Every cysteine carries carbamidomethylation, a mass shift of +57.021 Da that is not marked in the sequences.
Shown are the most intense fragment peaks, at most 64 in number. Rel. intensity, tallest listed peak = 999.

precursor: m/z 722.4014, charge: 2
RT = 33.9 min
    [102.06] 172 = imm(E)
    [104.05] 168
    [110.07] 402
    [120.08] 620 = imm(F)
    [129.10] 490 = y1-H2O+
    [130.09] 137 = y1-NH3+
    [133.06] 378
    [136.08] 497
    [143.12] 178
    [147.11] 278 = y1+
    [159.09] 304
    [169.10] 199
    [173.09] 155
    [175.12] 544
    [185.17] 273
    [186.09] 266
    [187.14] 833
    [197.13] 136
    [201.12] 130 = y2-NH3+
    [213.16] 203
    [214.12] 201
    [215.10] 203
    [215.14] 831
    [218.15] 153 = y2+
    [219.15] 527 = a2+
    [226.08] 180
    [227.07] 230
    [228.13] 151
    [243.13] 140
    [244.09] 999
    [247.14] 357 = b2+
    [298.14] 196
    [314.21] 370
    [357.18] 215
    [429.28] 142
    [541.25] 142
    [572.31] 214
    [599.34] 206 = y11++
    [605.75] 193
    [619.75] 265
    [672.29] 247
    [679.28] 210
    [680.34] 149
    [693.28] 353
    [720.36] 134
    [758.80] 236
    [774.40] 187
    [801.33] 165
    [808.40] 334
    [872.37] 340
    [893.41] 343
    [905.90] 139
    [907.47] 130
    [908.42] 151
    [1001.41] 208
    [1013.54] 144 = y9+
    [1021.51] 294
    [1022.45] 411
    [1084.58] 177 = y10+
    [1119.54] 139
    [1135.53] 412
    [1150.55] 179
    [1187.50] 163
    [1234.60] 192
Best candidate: FVLADEINRAPAK, probability 80%

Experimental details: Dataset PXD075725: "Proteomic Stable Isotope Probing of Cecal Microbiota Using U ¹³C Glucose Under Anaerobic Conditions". Conditions of this sample: organism: mouse cecal microbiota; treatment: 100% U-13C glucose labelling; medium: deoxygenated M9 medium with 0.3 g/L sodium thioglycolate; setting: anaerobic incubation. Protease: trypsin. The instrument in this experiment was Orbitrap Fusion Lumos; ions were fragmented by HCD.